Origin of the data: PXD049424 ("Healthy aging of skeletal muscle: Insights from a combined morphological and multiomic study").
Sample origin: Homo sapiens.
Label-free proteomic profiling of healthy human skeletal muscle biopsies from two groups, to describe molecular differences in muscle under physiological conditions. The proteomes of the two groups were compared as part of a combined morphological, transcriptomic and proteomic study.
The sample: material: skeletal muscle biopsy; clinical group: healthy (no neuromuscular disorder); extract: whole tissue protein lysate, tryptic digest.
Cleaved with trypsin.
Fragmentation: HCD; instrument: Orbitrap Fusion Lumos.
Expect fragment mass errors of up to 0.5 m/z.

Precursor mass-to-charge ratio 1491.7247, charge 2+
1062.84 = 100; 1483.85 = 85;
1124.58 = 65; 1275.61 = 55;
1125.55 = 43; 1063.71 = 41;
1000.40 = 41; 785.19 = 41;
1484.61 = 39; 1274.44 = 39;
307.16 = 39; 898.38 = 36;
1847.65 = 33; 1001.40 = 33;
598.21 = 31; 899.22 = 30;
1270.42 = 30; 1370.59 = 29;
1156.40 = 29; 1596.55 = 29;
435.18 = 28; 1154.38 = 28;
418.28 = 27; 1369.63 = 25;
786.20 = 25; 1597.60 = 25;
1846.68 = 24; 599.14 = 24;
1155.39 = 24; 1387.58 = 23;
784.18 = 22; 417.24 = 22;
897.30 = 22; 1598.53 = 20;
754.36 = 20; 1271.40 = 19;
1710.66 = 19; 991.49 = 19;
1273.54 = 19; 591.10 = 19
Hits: no reliable match